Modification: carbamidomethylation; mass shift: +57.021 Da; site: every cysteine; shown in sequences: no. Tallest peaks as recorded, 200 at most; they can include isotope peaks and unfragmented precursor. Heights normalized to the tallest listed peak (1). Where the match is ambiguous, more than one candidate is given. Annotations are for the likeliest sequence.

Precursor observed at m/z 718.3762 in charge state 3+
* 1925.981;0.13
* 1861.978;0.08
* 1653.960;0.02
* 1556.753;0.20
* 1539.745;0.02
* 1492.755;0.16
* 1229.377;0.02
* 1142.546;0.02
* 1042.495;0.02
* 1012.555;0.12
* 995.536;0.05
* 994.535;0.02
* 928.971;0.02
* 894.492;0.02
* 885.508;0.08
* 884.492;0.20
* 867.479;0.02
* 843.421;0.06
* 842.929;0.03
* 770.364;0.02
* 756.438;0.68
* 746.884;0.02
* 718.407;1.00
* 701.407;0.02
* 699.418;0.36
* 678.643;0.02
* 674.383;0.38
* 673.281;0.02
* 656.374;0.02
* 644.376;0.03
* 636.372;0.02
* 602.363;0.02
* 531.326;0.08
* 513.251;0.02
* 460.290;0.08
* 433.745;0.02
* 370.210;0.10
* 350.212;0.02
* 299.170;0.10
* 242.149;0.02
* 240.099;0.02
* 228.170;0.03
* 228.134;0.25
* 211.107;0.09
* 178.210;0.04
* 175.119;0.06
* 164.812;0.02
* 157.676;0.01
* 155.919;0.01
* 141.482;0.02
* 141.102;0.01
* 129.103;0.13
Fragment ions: 175.12 y(1), 211.11 b(2)-NH3, 228.13 b(2), 228.17 internal VK, 242.15 internal AAV, 299.17 b(3), 350.21 y(7)^2, 370.21 b(4), 433.75 y(9)-H2O^2, 460.29 y(4), 531.33 y(5), 602.36 y(6), 699.42 y(7), 756.44 y(8), 770.36 y(15)-NH3^2, 842.93 y(16)^2, 884.49 y(9), 994.54 b(10), 995.54 y(10)-NH3, 1012.56 y(10), 1492.76 y(15)-CH4SO, 1556.75 y(15), 1925.98 y(19)
Candidate peptides:
1. VQAAVKPADNM[Oxidation]QQGPAAATLR: near certain, 99%
Mods: oxidation on M11
Calculated monoisotopic mass: 2152.1059 Da
Backbone bonds with an ion: 14 of 20
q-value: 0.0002
Source protein: Acetyl-CoA carboxylase isoform X1 (LOC113498903, A0A7E5W2N9)
Measured neutral mass: 2152.107 Da

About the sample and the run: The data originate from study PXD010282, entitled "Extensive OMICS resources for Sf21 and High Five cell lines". Species in the dataset: Spodoptera frugiperda and Trichoplusia ni. Recorded for this sample: strain: High Five; material: cells; extract: tryptic peptides, high pH reversed-phase prefractionated; method: MaxQuant Andromeda peak list, HCD FTMS. The enzyme used for digestion was trypsin. Multiply charged fragments may be listed at their singly charged m/z, since the data were charge-deconvoluted.